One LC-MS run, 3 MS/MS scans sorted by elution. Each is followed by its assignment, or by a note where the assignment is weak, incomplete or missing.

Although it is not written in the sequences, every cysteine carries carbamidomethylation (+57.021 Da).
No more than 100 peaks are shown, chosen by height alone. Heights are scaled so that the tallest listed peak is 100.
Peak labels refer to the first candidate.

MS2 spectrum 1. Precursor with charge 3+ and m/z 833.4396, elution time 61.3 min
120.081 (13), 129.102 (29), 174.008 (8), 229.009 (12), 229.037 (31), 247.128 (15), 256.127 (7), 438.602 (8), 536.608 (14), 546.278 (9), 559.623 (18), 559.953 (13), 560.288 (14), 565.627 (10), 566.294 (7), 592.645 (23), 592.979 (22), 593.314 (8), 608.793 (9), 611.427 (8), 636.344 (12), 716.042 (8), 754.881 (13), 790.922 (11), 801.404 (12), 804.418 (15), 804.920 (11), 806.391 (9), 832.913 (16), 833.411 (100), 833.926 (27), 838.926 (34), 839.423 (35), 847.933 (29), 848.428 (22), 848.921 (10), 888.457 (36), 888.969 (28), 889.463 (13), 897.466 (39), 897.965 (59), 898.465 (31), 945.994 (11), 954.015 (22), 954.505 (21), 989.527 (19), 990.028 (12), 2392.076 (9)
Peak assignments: y(2) at 247.128; b(15)²⁺ at 754.881; b(16)²⁺ at 804.418; b(17)²⁺ at 847.933; b(18)²⁺ at 897.466; b(19)²⁺ at 954.015; b(20)²⁺ at 989.527; b(17)-H2O²⁺ at 838.926; b(18)-H2O²⁺ at 888.457; int(TGP) at 256.127; imm. F at 120.081; b(16)²⁺+i at 804.920; b(17)-H2O²⁺+i at 839.423; b(17)²⁺+i at 848.428; b(18)²⁺+i at 897.965; b(18)²⁺+2i at 898.465; b(20)²⁺+i at 990.028
Call: KHFNTGPKPNSTAAGVSVIATTALD at M+1
Confidence: 0.90
Matched intensity: 44%
Species: Homo sapiens

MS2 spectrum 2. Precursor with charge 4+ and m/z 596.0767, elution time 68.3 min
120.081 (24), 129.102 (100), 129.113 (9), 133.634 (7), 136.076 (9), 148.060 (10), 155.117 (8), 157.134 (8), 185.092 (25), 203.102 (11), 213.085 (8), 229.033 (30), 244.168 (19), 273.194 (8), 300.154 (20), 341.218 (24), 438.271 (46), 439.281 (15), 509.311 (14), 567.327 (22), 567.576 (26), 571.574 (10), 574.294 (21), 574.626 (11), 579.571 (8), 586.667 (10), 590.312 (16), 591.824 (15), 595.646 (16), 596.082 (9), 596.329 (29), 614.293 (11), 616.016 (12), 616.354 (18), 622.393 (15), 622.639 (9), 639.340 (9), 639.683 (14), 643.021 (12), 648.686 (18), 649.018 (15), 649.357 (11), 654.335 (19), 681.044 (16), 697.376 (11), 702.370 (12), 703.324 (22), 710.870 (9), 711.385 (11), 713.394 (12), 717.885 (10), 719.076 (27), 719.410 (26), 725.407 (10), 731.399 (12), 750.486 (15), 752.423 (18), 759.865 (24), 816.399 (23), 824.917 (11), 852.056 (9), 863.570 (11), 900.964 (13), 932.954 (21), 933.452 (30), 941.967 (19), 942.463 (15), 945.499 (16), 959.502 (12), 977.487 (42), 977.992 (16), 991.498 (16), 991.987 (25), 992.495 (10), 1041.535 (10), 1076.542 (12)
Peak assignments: y(2) at 244.168; y(3) at 341.218; y(4) at 438.271; y(5) at 509.311; y(6) at 622.393; y(7) at 750.486; y(8) at 863.570; b(11)²⁺ at 703.324; b(12)²⁺ at 759.865; b(13)²⁺ at 816.399; b(16)³⁺ at 648.686; b(18)³⁺ at 713.394; y(1)-H2O at 129.102; b(11)-H3PO4²⁺ at 654.335; b(12)-H3PO4²⁺ at 710.870; precursor-H3PO4⁴⁺ at 571.574; precursor-NH3⁴⁺ at 591.824; imm. R at 129.113; b(16)³⁺+i at 649.018; b(16)³⁺+2i at 649.357
Call: KDIIRQPS(+79.97)EEEIIKLAPPPK
Confidence: 0.75

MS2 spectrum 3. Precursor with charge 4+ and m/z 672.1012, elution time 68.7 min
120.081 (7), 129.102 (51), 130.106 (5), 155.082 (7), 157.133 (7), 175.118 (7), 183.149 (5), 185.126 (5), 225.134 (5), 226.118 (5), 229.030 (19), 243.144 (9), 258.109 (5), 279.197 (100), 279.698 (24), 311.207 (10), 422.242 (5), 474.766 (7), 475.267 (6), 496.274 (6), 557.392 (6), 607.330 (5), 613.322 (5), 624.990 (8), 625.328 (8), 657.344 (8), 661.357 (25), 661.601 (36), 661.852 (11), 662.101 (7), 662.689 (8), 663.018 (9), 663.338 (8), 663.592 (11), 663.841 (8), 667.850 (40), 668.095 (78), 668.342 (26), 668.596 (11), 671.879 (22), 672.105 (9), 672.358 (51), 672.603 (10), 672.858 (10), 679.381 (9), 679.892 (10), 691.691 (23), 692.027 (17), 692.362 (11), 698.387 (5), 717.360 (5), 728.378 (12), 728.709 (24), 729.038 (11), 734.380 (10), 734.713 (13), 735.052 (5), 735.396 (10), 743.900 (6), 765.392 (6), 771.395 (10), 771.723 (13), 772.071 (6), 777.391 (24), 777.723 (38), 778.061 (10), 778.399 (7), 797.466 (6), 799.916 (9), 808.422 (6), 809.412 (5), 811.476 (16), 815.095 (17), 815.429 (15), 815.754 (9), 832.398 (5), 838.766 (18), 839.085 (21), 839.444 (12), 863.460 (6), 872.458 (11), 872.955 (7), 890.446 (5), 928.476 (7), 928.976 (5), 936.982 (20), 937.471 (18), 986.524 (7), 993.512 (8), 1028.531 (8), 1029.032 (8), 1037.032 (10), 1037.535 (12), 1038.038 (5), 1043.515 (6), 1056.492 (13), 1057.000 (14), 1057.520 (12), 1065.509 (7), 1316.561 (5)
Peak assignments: y(1) at 175.118; y(4) at 557.392; y(4)²⁺ at 279.197; y(12)²⁺ at 679.381; y(13)²⁺ at 743.900; y(13)³⁺ at 496.274; y(14)²⁺ at 808.422; y(15)²⁺ at 872.458; y(16)²⁺ at 936.982; y(16)³⁺ at 624.990; y(17)²⁺ at 993.512; y(17)³⁺ at 662.689; y(18)²⁺ at 1037.032; y(18)³⁺ at 691.691; y(19)³⁺ at 734.380; y(20)³⁺ at 777.391; y(21)³⁺ at 815.095; y(22)³⁺ at 838.766; b(2) at 243.144; b(5) at 613.322; y(13)-NH3²⁺ at 735.396; y(14)-NH3²⁺ at 799.916; y(15)-H2O²⁺ at 863.460; y(18)-NH3²⁺ at 1028.531; b(2)-H2O at 225.134; b(2)-NH3 at 226.118; b(19)-NH3²⁺ at 1056.492; precursor-NH3⁴⁺ at 667.850; precursor⁴⁺ at 672.105; y(4)²⁺+i at 279.698; y(16)³⁺+i at 625.328; y(17)³⁺+i at 663.018; precursor-NH3⁴⁺+i at 668.095; precursor-NH3⁴⁺+2i at 668.342; precursor-NH3⁴⁺+3i at 668.596; y(18)³⁺+i at 692.027; y(18)³⁺+2i at 692.362; y(19)³⁺+i at 734.713; y(19)³⁺+2i at 735.052; y(20)³⁺+i at 777.723; y(20)³⁺+2i at 778.061; y(20)³⁺+3i at 778.399; y(21)³⁺+i at 815.429; y(15)²⁺+i at 872.955; y(18)-NH3²⁺+i at 1029.032; y(18)²⁺+i at 1037.535; y(18)²⁺+2i at 1038.038; b(19)-NH3²⁺+i at 1057.000
Call: (+43.01)-KAIEQSIEQEEGLNRSSADLRIR
Confidence: 0.50
Lower-ranked matches: K(+43.01)AIEQSIEQEEGLNRSSADLRIR, probability 0.10

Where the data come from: The sample analysed here came from Homo sapiens. Recorded for this sample: material: frontal cortex; clinical group: Alzheimer's disease. enzyme=Lys-N. Spectra were recorded on Orbitrap Eclipse using HCD fragmentation.